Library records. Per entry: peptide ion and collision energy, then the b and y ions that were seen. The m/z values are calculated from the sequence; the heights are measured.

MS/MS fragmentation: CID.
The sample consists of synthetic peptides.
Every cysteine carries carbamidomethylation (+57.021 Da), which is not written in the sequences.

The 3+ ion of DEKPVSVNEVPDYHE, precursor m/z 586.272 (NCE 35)
187.09/2 (b_3(2+))
245.08/22 (b_2)
282.11/1 (y_4(2+))
285.12/10 (y_2)
285.15/10 (b_5(2+))
330.63/205 (y_5(2+))
373.17/25 (b_3)
378.20/8 (b_7(2+))
380.17/51 (y_6(2+))
435.22/34 (b_8(2+))
444.69/5 (y_7(2+))
448.18/29 (y_3)
470.22/5 (b_4)
499.74/197 (b_9(2+))
501.71/79 (y_8(2+))
549.28/418 (b_10(2+))
551.25/23 (y_9(2+))
563.21/34 (y_4)
569.29/66 (b_5)
597.80/3 (b_11(2+))
644.30/3 (y_11(2+))
655.32/18 (b_12(2+))
656.33/27 (b_6)
660.26/999 (y_5)
692.82/32 (y_12(2+))
736.85/28 (b_13(2+))
755.39/78 (b_7)
756.87/69 (y_13(2+))
759.33/94 (y_6)
805.38/80 (b_14(2+))
821.39/1 (y_14(2+))
869.44/14 (b_8)
888.37/20 (y_7)
998.48/103 (b_9)
1002.42/19 (y_8)
1097.55/62 (b_10)
1194.60/1 (b_11)

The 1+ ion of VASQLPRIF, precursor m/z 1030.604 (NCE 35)
386.20/25 (b_4)
435.27/27 (y_3)
499.29/104 (b_5)
532.32/260 (y_4)
596.34/14 (b_6)
645.41/113 (y_5)
752.44/999 (b_7)
773.47/70 (y_6)
860.50/52 (y_7)
865.53/376 (b_8)
931.54/26 (y_8)

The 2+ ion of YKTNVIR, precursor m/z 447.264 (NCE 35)
175.12/46 (y_1)
251.16/1 (y_4(2+))
254.13/2 (b_4(2+))
288.20/35 (y_2)
292.17/301 (b_2)
301.68/8 (y_5(2+))
303.67/6 (b_5(2+))
360.21/6 (b_6(2+))
365.73/140 (y_6(2+))
387.27/25 (y_3)
393.21/54 (b_3)
501.31/121 (y_4)
507.26/6 (b_4)
602.36/999 (y_5)
606.32/22 (b_5)
719.41/35 (b_6)
730.46/21 (y_6)

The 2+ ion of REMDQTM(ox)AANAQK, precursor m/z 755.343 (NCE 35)
275.17/30 (y_2)
286.15/27 (b_2)
301.67/1 (y_6(2+))
346.21/78 (y_3)
381.17/7 (b_6(2+))
417.19/33 (b_3)
460.25/137 (y_4)
490.20/21 (b_8(2+))
525.72/33 (b_9(2+))
531.29/101 (y_5)
532.22/999 (b_4)
582.74/57 (b_10(2+))
602.33/90 (y_6)
618.26/347 (b_11(2+))
660.28/113 (b_5)
677.29/43 (y_12(2+))
682.29/58 (b_12(2+))
749.36/13 (y_7)
761.32/57 (b_6)
850.41/32 (y_8)
908.36/173 (b_7)
978.47/467 (y_9)
979.40/333 (b_8)
1050.43/312 (b_9)
1093.49/15 (y_10)
1164.48/184 (b_10)
1224.53/6 (y_11)
1235.51/236 (b_11)
1353.58/16 (y_12)
1363.57/198 (b_12)

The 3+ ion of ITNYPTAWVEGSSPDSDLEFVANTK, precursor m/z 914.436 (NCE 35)
266.66/9 (y_5(2+))
329.18/45 (b_3)
340.19/15 (y_6(2+))
362.20/46 (y_3)
433.24/58 (y_4)
461.26/40 (y_8(2+))
492.25/212 (b_4)
518.77/21 (y_9(2+))
532.31/54 (y_5)
562.29/30 (y_10(2+))
589.30/88 (b_5)
668.33/162 (y_12(2+))
679.38/97 (y_6)
690.35/49 (b_6)
711.84/171 (y_13(2+))
755.36/56 (y_14(2+))
761.38/196 (b_7)
783.87/143 (y_15(2+))
808.42/153 (y_7)
848.39/235 (y_16(2+))
897.92/999 (y_17(2+))
921.50/40 (y_8)
947.46/172 (b_8)
990.96/119 (y_18(2+))
1036.53/91 (y_9)
1046.53/170 (b_9)
1077.01/56 (y_20(2+))
1123.56/345 (y_10)
1175.57/139 (b_10)
1207.06/29 (y_22(2+))
1232.59/63 (b_11)
1238.59/5 (y_11)
1319.63/82 (b_12)
1335.64/150 (y_12)
1406.66/72 (b_13)
1422.67/18 (y_13)
1566.73/8 (y_15)
1618.74/13 (b_15)
1695.77/3 (y_16)

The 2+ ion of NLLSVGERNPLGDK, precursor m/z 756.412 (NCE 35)
228.13/108 (b_2)
262.14/57 (y_2)
319.16/301 (y_3)
341.22/286 (b_3)
400.22/10 (y_7(2+))
428.25/73 (b_4)
432.25/37 (y_4)
435.25/5 (b_8(2+))
464.75/2 (y_8(2+))
492.27/21 (b_9(2+))
493.26/37 (y_9(2+))
527.32/20 (b_5)
529.30/404 (y_5)
540.79/34 (b_10(2+))
542.79/40 (y_10(2+))
584.34/13 (b_6)
586.31/307 (y_11(2+))
597.34/24 (b_11(2+))
625.85/66 (b_12(2+))
642.85/999 (y_12(2+))
643.34/999 (y_6)
683.36/60 (b_13(2+))
699.39/222 (y_13(2+))
713.38/46 (b_7)
799.44/391 (y_7)
869.48/254 (b_8)
928.48/136 (y_8)
983.53/616 (b_9)
985.51/949 (y_9)
1080.58/35 (b_10)
1084.57/336 (y_10)
1171.61/731 (y_11)
1193.66/529 (b_11)
1250.69/230 (b_12)
1284.69/221 (y_12)
1365.71/383 (b_13)
1397.77/4 (y_13)